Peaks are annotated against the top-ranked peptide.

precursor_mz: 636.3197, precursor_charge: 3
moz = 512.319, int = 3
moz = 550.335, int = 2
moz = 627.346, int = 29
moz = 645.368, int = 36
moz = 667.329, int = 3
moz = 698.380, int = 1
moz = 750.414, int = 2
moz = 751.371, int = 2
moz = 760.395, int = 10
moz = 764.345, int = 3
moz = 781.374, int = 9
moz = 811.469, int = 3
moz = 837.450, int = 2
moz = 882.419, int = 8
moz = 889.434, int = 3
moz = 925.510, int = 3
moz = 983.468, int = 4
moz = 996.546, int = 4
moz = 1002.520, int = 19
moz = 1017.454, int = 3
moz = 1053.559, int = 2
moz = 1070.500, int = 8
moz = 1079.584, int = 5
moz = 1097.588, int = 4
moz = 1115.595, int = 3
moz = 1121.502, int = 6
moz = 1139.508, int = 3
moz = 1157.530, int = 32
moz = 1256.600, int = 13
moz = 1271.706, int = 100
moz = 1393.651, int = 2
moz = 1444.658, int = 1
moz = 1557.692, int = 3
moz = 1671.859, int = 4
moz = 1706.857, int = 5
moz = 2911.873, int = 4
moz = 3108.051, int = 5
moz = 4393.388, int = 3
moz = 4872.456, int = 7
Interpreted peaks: 667.329 (y5), 781.374 (y6), 882.419 (y7), 983.468 (y8), 1070.500 (y9), 1157.530 (y10), 1256.600 (y11), 1393.651 (y12), 1706.857 (y15), 750.414 (b7), 837.450 (b8), 764.345 (y6-NH3)
Best hit: AEILSHVSSTTNYEDLK
Match probability: 0.99
Also possible: none in contention
Mods: none; Molecular formula: C82H131N21O31; Precursor mass error: +2.8 ppm; Share of listed intensity explained: 25%; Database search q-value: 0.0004; Protein match: 3-hydroxybutyryl-CoA dehydrogenase (hbd, P45364)

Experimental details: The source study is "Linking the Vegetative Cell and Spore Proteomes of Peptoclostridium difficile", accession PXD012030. The sample material stems from Clostridioides difficile 630. Bead-beating lysis, reduction/alkylation, Lys-C/trypsin digestion, C18 desalting, ZIC-HILIC fractionation into 10 fractions; nanoLC C18 (120 min gradient) on Apex Ultra 7 T FT-ICR, data-dependent MS/MS; 15N metabolic labelling of vegetative cells. Sample details: strain: 630; method: 15N metabolic labelling; ZIC-HILIC fractionation; nanoLC FT-ICR MS/MS. enzyme=trypsin.